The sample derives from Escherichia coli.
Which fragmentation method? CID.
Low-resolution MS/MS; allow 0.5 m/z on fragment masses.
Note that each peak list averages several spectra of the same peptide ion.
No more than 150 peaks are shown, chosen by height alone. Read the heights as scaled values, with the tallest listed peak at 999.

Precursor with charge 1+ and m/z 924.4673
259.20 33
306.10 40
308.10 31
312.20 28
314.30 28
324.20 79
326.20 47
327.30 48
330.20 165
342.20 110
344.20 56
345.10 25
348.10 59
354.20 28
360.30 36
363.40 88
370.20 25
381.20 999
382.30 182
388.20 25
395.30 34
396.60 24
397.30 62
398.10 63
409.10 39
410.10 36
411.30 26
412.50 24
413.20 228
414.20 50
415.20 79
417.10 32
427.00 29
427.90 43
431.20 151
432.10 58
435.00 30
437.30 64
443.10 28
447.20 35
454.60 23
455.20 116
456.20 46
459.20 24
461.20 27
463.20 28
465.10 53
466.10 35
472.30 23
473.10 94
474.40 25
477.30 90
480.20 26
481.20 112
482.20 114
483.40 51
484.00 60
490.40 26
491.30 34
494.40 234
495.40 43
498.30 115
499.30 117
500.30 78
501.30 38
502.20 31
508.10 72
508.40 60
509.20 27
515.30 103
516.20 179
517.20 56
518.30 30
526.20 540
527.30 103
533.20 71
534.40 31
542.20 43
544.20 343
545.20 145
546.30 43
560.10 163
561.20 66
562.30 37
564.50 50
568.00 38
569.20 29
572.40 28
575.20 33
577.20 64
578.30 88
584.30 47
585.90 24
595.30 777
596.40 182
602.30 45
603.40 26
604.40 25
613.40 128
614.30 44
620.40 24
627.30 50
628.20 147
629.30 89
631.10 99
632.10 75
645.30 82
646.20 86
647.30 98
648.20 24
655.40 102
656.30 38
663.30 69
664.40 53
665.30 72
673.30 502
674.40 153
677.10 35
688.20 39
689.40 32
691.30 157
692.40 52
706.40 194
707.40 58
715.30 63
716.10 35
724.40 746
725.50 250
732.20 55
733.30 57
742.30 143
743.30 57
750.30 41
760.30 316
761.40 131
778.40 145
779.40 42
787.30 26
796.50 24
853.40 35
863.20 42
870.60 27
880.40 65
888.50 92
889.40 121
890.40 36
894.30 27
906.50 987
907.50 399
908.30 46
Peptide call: AEETIFSK
Conf.: 99%
Calculated monoisotopic mass: 923.4600 Da
Explained intensity: 54%
Backbone bonds with an ion: 6 of 7
From protein: Purine nucleoside phosphoramidase (hinT, P0ACE7)
Organism: Escherichia coli
Peak assignments: y3 = 381.20 | y4 = 494.40 | y5 = 595.30 | y6 = 724.40 | b3 = 330.20 | b4 = 431.20 | b5 = 544.20 | b6 = 691.30 | b7 = 778.40 | y4-NH3 = 477.30 | y5-NH3 = 578.30 | y6-H2O = 706.40 | b4-H2O = 413.20 | b5-H2O = 526.20 | b6-H2O = 673.30 | b7-H2O = 760.30 | precursor-H2O = 906.50 | y3 isotope = 382.30 | b4-H2O isotope = 414.20 | b4 isotope = 432.10 | y4 isotope = 495.40 | b5-H2O isotope = 527.30 | b5 isotope = 545.20 | y5 isotope = 596.40 | b6-H2O isotope = 674.40 | b6 isotope = 692.40 | y6-H2O isotope = 707.40 | y6 isotope = 725.50 | b7-H2O isotope = 761.40 | b7 isotope = 779.40